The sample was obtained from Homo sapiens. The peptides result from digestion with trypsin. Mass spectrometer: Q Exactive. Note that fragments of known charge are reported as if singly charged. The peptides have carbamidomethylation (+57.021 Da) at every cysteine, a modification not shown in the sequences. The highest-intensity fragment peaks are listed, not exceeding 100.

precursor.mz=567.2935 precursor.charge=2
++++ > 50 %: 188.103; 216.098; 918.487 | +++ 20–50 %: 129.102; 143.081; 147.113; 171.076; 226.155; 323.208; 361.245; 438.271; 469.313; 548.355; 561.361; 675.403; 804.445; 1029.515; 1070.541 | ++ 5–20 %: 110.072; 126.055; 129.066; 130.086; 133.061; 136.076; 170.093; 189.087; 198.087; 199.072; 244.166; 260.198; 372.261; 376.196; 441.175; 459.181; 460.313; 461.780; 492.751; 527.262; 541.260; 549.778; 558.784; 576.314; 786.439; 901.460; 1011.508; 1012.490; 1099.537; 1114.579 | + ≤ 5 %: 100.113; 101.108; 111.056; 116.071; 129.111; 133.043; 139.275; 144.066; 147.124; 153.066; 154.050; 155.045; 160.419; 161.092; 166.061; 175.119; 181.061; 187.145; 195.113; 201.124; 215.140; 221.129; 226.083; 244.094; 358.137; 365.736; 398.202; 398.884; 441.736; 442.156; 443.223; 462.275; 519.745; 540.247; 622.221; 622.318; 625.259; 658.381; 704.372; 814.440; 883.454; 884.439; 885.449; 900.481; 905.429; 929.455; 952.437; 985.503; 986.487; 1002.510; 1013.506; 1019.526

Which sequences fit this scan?
NTNENTVTLK, almost certain, 99%

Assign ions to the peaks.
918.487 [y8], 188.103 [a2], 216.098 [b2], 147.113 [y1], 361.245 [y3], 129.102 [y1-H2O], 804.445 [y7], 675.403 [y6], 561.361 [y5], 901.460 [y8-NH3], 460.313 [y4], 130.086 [y1-NH3], 198.087 [b2-H2O], 558.784 [parent-NH3(2+)], 199.072 [b2-NH3], 260.198 [y2], 786.439 [y7-H2O], 459.181 [b4], 441.175 [b4-H2O], 215.140 [internal TL], 900.481 [y8-H2O], 101.108 [K immonium], 226.083 [internal NE-H2O], 187.145 [internal TL-CO], 442.156 [b4-NH3], 244.094 [internal NE], 1002.510 [y9-NH3], 658.381 [y6-NH3], 201.124 [internal TV], 358.137 [internal NEN]

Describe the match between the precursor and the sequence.
The m/z calculates to 567.2935, so the error is 0.0 ppm.

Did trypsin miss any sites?
None present.